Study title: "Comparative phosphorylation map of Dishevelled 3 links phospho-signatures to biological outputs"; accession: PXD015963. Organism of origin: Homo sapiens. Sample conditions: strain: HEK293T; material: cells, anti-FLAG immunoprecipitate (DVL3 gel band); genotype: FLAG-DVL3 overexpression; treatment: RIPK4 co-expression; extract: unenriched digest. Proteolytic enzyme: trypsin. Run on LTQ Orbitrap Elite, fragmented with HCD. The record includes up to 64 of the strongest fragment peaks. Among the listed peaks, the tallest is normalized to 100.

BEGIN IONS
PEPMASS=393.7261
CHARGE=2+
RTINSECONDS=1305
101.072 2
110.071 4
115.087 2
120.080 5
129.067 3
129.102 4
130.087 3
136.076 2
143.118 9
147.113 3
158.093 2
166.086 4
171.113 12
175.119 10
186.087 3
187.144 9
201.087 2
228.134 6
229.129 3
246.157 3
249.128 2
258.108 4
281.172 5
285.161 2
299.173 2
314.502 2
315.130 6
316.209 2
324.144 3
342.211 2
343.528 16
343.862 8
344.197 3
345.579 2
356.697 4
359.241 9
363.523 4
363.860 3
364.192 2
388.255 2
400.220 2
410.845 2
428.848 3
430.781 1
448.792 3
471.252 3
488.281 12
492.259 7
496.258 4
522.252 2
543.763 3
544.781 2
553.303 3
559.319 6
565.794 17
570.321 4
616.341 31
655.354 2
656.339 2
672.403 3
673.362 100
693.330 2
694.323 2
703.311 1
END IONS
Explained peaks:
ion	m/z
internal-GA-CO	101.072
internal-GA	129.067
a2	143.118
y1-NH3	158.093
b2	171.113
y1	175.119
internal-GAG	186.087
internal-EA	201.087
internal-AGE	258.108
b4	299.173
internal-GAGE	315.130
y3-NH3	342.211
y3	359.241
y4-NH3	471.252
y4	488.281
y6	616.341
y7-H2O	655.354
y7-NH3	656.339
y7	673.362
Best hit: LGAGEALR
ID confidence: leaning
Alternative assignments: LGGAEALR (doubtful)
The peaks leave doubt about the order of one residue pair.
Observed mass: 785.438 Da